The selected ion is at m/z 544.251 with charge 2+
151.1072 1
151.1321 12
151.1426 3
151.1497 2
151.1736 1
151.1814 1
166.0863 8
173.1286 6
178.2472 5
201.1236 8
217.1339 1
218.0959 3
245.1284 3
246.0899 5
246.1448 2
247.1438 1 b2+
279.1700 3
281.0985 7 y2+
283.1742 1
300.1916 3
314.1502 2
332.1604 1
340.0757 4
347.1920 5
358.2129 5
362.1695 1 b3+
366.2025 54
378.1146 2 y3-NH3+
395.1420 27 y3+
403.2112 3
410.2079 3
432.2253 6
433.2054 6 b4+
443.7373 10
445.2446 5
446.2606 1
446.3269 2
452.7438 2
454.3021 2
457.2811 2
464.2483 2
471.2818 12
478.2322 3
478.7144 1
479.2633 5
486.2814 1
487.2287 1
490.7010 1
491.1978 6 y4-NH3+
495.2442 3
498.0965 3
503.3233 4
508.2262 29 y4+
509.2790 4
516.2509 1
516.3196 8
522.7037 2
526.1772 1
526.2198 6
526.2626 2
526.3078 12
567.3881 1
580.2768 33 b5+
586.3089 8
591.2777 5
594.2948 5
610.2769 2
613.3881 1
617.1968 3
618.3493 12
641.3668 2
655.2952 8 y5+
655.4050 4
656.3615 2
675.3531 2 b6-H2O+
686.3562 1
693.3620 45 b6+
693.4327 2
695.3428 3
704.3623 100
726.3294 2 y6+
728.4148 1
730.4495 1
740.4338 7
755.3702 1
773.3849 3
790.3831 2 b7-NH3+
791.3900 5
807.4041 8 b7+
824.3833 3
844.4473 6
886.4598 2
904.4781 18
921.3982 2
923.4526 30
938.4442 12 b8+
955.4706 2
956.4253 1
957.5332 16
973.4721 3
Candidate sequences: {"VFDAFLNMM": "confident, 99%"}
PTMs: none
Formula: C50H74N10O13S2
Backbone bonds with an ion: 7 of 8
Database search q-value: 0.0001
Protein match: Phosphatidylinositol 4-kinase alpha (PI4KA, P42356)
Protein positions: 943-951
Taxon: Homo sapiens

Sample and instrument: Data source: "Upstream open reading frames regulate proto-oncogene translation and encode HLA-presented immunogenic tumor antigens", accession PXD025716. The sample derives from Homo sapiens. HLA class I immunoaffinity purification with pan-HLA antibody W6/32 from CD34-enriched progenitor cells; peptides separated on 25 cm PepMap nano-LC column, 90 min gradient, Orbitrap Fusion Lumos, data-dependent top-speed CID, m/z 400–650. Protease digestion: not performed. Peptide fragmentation: CID.